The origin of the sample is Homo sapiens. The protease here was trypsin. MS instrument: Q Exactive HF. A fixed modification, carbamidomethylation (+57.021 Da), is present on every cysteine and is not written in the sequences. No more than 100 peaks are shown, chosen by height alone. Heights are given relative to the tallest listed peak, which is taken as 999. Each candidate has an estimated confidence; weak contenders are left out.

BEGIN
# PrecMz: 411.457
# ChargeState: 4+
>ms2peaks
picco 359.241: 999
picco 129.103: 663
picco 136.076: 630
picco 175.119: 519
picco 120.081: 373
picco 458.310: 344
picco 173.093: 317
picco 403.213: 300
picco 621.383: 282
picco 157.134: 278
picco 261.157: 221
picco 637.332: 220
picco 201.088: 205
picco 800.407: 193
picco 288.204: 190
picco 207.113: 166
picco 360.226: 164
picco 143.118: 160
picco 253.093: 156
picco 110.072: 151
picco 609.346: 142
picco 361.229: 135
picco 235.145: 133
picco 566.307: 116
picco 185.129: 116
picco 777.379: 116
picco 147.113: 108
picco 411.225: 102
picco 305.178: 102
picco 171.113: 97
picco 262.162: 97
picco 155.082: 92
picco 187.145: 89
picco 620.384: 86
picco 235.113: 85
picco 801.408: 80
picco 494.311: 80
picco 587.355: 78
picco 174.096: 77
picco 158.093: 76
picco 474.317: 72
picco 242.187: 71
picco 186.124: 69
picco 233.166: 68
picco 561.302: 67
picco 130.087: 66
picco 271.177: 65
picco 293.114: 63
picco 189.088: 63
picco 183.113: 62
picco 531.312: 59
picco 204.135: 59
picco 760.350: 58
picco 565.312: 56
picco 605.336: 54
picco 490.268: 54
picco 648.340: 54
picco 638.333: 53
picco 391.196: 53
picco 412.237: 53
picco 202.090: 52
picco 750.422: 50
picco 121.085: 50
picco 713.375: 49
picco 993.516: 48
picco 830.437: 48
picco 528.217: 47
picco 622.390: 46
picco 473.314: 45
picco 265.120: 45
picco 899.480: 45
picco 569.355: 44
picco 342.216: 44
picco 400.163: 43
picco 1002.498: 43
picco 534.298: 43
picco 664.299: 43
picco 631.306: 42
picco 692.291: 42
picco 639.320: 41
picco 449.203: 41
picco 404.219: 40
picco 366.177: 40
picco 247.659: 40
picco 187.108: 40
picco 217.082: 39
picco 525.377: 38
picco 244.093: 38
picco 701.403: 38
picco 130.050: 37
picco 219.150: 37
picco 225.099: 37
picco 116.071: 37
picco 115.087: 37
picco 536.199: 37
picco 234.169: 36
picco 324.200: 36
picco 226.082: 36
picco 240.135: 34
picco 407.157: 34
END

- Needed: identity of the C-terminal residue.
  Arginine [R].

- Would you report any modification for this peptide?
  No.

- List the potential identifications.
  IDHFQLDNEKPMR - 99%

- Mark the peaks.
  110.072 is imm H, 120.081 is imm F, 121.085 is imm F isotope, 158.093 is y1-17, 175.119 is y1, 366.177 is b3, 403.213 is y3, 404.219 is y3 isotope, 531.312 is y4, 639.320 is y10^2+, 1002.498 is y8

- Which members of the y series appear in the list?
  y1, y3, y4, y8 and y10.

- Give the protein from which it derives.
  Coiled-coil domain-containing protein 80 (CCDC80, Q76M96), residues 673 to 685.